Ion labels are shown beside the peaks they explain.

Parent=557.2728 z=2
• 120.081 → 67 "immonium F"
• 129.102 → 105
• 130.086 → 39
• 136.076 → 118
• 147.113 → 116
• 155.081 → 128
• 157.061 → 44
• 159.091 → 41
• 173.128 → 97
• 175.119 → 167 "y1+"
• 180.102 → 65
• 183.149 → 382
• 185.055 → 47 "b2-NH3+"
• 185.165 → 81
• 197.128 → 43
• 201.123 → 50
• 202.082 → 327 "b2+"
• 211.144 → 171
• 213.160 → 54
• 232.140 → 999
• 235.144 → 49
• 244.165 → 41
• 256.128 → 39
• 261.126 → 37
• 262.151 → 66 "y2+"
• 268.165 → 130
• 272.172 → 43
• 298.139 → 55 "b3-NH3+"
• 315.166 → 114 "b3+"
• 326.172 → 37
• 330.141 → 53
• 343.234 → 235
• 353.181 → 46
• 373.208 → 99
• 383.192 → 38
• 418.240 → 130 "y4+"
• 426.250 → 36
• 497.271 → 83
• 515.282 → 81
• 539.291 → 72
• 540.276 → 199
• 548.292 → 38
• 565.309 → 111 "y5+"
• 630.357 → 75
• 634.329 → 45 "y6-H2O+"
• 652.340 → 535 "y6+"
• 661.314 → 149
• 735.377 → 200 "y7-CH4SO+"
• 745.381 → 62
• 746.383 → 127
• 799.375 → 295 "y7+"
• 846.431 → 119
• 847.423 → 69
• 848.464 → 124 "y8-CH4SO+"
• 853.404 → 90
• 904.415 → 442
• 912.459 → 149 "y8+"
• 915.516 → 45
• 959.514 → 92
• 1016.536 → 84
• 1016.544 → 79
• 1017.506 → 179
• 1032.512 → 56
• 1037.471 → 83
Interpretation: SNLM(+15.99)SFGVSR
ID confidence: 0.99
Mods: oxidation on M4
Calculated monoisotopic mass: 1112.5284 Da
Precursor error: +2.3 ppm
Matched intensity: 30%
Observed mass: 1112.531 Da
Order not shown by the fragments: S1-N2, G7-V8

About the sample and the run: The specimen is from Nicotiana benthamiana. Conditions of this sample: material: leaf nuclear fractions and isolated Cajal bodies; extract: fluorescence-activated sorted nuclei and particles, crosslink reversed; method: label-free, Orbitrap Exploris 480, top20 HCD; pooled peak list. Protease for the digest: trypsin. Where isotope peaks gave a fragment's charge, it was converted to its singly charged m/z.